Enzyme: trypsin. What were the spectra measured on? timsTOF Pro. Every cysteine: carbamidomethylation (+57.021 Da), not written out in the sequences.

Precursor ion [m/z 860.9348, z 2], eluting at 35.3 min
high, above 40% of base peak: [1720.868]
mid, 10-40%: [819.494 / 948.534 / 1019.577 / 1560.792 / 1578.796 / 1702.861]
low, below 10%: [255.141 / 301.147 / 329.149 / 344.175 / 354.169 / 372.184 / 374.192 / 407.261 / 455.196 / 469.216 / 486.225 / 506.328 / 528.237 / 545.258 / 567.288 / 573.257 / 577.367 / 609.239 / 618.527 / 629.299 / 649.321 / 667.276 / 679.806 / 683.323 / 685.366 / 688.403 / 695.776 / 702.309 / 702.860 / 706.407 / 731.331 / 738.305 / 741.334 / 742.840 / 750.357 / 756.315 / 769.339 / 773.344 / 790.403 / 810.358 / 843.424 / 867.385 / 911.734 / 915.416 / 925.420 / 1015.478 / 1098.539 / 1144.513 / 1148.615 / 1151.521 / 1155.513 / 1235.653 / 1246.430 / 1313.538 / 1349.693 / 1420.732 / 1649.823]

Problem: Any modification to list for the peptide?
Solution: No, none to report.

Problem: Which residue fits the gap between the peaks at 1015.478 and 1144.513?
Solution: Spacing 129.035 -> glutamate (E), residue mass 129.043.

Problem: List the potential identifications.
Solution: AASAANSEAELEAVFLK, 0.99

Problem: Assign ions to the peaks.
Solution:
301.147  b4+
372.184  b5+
407.261  y3+
486.225  b6+
506.328  y4+
573.257  b7+
577.367  y5+
688.403  y6-H2O+
702.309  b8+
706.407  y6+
756.315  b9-NH3+
773.344  b9+
819.494  y7+
948.534  y8+
1015.478  b11+
1019.577  y9+
1144.513  b12+
1148.615  y10+
1235.653  y11+
1349.693  y12+
1420.732  y13+
1560.792  y15-H2O+
1578.796  y15+
1649.823  y16+
1720.868  precursor+

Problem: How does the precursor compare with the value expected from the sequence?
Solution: Calculated m/z: 860.9412; error: -7.5 ppm.

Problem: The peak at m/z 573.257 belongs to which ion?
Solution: m/z 573.257 corresponds to b7+, i.e. the first 7 residues (AASAANS), charge 1+.

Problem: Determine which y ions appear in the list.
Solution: y3, y4, y5, y6, y7, y8, y9, y10, y11, y12, y13, y15 and y16.

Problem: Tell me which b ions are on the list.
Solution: b4, b5, b6, b7, b8, b9, b11 and b12.